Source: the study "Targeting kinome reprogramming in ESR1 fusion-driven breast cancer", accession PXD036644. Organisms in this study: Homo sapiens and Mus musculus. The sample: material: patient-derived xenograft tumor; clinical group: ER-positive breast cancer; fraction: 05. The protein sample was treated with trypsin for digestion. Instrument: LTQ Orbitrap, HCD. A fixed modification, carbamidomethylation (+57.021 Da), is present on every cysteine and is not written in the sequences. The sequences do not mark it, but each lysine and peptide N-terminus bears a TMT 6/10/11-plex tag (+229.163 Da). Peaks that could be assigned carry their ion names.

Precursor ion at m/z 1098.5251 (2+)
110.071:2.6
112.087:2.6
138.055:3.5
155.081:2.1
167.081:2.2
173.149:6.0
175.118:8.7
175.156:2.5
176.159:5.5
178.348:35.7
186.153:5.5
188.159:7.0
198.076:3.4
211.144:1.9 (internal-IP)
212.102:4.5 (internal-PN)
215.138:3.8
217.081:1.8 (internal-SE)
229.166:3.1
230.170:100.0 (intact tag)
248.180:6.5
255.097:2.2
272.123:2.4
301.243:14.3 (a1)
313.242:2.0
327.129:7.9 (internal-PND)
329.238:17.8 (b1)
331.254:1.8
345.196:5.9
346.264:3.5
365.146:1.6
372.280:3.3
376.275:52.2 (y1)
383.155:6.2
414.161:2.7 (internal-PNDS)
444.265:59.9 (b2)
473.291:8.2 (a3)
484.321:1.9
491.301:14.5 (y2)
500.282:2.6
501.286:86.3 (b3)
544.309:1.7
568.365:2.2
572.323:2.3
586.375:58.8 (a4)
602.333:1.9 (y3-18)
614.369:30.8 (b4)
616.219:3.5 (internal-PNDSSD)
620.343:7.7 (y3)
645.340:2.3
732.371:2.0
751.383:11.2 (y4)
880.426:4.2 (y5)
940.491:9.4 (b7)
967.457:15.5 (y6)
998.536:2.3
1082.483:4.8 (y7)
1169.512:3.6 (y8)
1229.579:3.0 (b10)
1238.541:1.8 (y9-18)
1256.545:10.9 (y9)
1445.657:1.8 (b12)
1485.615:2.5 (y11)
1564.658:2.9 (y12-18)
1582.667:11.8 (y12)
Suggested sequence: VDGIPNDSSDSEMEDK [0.99]
Molecular formula: C84[13C]8H148N20[15N]2O37S
Error: +2.3 ppm
Intensity explained: 79%
Backbone bonds with an ion: 14 of 15
Protein match: 3'-5' RNA helicase YTHDC2 (YTHDC2, Q9H6S0)
Protein's organism: Homo sapiens
Precursor neutral mass: 2195.036 Da